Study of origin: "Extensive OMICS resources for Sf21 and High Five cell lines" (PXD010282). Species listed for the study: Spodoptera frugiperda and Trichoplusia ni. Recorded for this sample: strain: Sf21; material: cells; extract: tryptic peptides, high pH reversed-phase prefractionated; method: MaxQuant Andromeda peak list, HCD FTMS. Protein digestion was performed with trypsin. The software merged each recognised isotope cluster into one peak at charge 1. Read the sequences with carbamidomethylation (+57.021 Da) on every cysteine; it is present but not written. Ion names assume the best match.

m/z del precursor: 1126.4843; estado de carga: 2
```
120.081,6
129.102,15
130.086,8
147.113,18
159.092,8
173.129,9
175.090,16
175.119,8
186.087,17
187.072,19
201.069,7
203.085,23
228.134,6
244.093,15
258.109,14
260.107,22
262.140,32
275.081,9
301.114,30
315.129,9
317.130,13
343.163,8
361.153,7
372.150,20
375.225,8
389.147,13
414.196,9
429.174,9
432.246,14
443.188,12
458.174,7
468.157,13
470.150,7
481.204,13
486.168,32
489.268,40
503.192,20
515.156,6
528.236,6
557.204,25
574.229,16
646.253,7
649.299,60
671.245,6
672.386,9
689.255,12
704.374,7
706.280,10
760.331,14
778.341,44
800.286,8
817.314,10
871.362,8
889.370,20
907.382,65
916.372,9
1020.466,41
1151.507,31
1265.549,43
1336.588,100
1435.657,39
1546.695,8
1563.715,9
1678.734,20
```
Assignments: y1 = 147.11, y2 = 262.14, y3 = 375.23, y4 = 432.25, y5 = 489.27, y6 = 649.30, y7 = 778.34, y8 = 907.38, y9 = 1020.47, y10 = 1151.51, y11 = 1265.55, y12 = 1336.59, y13 = 1435.66, y14 = 1563.72, y15 = 1678.73, b2 = 203.09, b3 = 260.11, b4 = 389.15, b5 = 503.19, b6 = 574.23, b7 = 689.26, b8 = 817.31, y1-H2O = 129.10, y1-NH3 = 130.09, y7-H2O = 760.33, y8-H2O = 889.37, y14-NH3 = 1546.70, b5-NH3 = 486.17, b6-NH3 = 557.20, b7-H2O = 671.25, b8-NH3 = 800.29, a2 = 175.09, a4 = 361.15, internal NA = 186.09, internal GE = 187.07, internal QV = 228.13, internal EN = 244.09, internal AGE = 258.11, internal CGG = 275.08, internal GEN = 301.11, internal ENA = 315.13, internal ANM = 317.13, internal DQV = 343.16, internal AGEN = 372.15, internal ADQV = 414.20, internal NADQ = 429.17
Candidates:
1) MAGENADQVANMIEECGGIDK [0.99]
Modifications: only the fixed ones; Monoisotopic mass: 2250.9555 Da; Share of listed intensity explained: 87%; Cleavages seen: 19 of 20; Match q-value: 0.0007; Neutral mass: 2250.954 Da